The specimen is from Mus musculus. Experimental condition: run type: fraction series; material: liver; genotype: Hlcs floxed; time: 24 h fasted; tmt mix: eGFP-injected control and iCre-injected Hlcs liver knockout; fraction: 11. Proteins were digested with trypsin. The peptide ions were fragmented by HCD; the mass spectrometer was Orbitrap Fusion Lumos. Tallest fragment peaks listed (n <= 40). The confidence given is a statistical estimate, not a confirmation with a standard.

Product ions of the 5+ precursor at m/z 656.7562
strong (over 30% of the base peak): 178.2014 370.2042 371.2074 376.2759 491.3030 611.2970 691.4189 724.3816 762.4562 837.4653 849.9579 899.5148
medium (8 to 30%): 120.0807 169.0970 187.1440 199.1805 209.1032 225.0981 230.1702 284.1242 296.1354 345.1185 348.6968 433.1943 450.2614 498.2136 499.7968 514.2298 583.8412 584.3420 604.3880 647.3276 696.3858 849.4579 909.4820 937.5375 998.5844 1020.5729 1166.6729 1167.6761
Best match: LLSHC(+57.02)LLVTLASHHPADFTPAVHASLDK(+229.16) 90%
Formula: C145[13C]4H236N39[15N]O41S
Precursor error: +0.3 ppm
Backbone bonds with an ion: 12 of 27
Neutral mass: 3278.745 Da
Order taken from the database: L1-C5, V8-H14, P15-T19, P20-A21
Ion assignments: {"376.2759": "y1 +K(+229.16)", "491.3030": "y2 +D", "604.3880": "y3 +L", "691.4189": "y4 +S", "762.4562": "y5 +A", "899.5148": "y6 +H", "450.2614": "y6²⁺", "998.5844": "y7 +V", "499.7968": "y7²⁺", "1166.6729": "y9 +PA", "583.8412": "y9²⁺", "849.4579": "y14²⁺", "611.2970": "b5", "724.3816": "b6 +L", "837.4653": "b7 +L", "909.4820": "y15-NH3²⁺", "199.1805": "a2", "696.3858": "a6", "169.0970": "internal-PA", "209.1032": "internal-HA", "225.0981": "internal-SH", "284.1242": "internal-PAD", "296.1354": "internal-ASH", "433.1943": "internal-ASHH", "498.2136": "internal-LSHC(+57.02)", "120.0807": "imm F", "230.1702": "cleaved tag", "584.3420": "y9²⁺ isotope", "849.9579": "y14²⁺ isotope", "1167.6761": "y9 isotope"}